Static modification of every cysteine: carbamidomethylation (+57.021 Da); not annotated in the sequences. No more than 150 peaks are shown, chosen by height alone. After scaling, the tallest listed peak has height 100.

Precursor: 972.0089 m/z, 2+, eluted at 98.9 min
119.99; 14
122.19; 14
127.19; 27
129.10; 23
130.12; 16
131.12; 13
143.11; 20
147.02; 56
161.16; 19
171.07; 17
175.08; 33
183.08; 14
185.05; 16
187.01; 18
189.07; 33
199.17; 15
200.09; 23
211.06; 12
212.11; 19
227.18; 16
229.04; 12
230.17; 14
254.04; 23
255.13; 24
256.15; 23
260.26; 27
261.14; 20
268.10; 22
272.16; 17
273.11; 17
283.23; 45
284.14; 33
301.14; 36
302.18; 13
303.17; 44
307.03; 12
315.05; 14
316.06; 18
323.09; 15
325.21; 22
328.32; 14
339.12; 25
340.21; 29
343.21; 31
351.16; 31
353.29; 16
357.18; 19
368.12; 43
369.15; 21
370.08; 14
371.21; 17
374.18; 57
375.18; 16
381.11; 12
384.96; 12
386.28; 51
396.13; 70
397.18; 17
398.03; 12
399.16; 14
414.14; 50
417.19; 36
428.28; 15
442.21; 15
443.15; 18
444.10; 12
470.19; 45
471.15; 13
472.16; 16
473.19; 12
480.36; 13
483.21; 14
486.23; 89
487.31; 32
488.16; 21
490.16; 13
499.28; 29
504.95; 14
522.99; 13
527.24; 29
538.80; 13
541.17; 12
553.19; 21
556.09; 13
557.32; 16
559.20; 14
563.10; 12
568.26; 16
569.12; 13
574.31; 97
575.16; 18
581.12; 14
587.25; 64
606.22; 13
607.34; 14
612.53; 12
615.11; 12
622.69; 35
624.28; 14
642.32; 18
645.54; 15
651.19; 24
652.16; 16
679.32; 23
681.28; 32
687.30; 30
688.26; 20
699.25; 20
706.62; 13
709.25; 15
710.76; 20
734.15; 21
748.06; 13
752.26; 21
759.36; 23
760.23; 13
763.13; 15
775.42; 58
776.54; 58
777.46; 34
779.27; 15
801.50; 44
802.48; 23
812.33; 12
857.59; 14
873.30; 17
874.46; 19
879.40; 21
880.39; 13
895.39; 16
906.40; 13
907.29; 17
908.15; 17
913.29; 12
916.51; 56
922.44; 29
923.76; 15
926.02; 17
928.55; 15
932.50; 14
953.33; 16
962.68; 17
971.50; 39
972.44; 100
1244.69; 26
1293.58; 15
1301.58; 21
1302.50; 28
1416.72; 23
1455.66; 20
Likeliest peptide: AAGTLLN(deam)GPPQFSTTPEIK (prob. 99%)
Calculated mass: 1942.0048 Da; Intensity explained: 27%; Bond coverage: 14 of 18; From protein: CCR4-NOT transcription complex subunit 3 (Cnot3, Q8K0V4); Measured neutral mass: 1942.003 Da
Annotated peaks: F immonium at 119.99; b2 at 143.11; y1 at 147.02; b3 at 200.09; y2 at 260.26; b4 at 301.14; y3-H2O at 371.21; b5-H2O at 396.13; b5-H2O iso1 at 397.18; b5 at 414.14; y4 at 486.23; y4 iso1 at 487.31; a6 at 499.28; b6 at 527.24; y10^2 at 574.31; y5 at 587.25; y11^2 at 622.69; b7-H2O at 624.28; b7 at 642.32; b8-H2O at 681.28; b8 at 699.25; y7 at 775.42; y8 at 922.44; y11 at 1244.69; y12 at 1301.58; y13 at 1416.72

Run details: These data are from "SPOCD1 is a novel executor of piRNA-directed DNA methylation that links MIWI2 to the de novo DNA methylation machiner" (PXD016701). Species of origin: Mus musculus. Sample details: material: foetal testis; time: embryonic day 16.5; genotype: wild type; treatment: benzonase; extract: anti-HA immunoprecipitation. Peptides were produced with trypsin as the protease. MS instrument: Orbitrap Fusion Lumos | fragmentation: HCD. The fragment scans are low resolution (about ±0.5 m/z).